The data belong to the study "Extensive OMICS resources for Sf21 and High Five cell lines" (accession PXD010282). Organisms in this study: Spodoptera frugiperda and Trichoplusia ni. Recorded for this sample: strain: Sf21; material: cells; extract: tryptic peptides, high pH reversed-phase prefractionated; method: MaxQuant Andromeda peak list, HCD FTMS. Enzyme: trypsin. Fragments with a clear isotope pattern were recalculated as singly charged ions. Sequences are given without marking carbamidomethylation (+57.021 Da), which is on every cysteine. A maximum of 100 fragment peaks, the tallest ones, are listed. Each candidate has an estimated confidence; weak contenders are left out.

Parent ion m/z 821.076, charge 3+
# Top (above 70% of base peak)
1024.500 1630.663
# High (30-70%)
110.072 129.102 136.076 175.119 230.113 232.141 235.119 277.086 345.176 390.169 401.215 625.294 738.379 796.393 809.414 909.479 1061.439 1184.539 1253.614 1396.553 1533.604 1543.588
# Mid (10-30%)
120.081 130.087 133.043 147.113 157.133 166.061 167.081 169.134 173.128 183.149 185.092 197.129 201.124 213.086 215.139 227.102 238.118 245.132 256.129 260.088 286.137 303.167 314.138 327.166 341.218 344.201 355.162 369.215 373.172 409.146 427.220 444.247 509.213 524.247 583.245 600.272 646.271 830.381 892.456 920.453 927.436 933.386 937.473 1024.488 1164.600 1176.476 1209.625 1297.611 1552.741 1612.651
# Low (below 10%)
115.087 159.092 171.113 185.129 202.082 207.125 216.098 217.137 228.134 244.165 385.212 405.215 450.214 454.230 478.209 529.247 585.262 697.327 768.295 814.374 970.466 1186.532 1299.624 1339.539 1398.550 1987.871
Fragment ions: 133.04 (Imm-C(cam)) | 136.08 (Imm-Y) | 175.12 (y1) | 232.14 (y2) | 238.12 (internal PSA-H2O) | 256.13 (internal PSA) | 355.16 (b3-NH3) | 369.22 (internal LPSA) | 405.22 (y7(2+)) | 524.25 (y4) | 529.25 (internal PSALC) | 583.25 (b5-NH3) | 600.27 (b5) | 625.29 (y5) | 697.33 (b6) | 738.38 (y6) | 796.39 (b7) | 809.41 (y7) | 892.46 (b8-NH3) | 909.48 (b8) | 920.45 (y8-NH3) | 937.47 (y8) | 1024.50 (y9) | 1164.60 (b11) | 1184.54 (y10) | 1297.61 (y11) | 1552.74 (y14)
Interpretation: KNENNPVLPSALCSQALTYEGR
Est. probability: 99%
Elemental formula: C104H169N31O36S; Theoretical neutral mass: 2460.2067 Da; Bonds covered: 14 of 21; Protein: Uncharacterized protein LOC118266046 (LOC118266046, A0A9R0EHN7); Species: Spodoptera frugiperda; Order not fixed by the main ion series: K1-N5, P9-A11, Y19-E20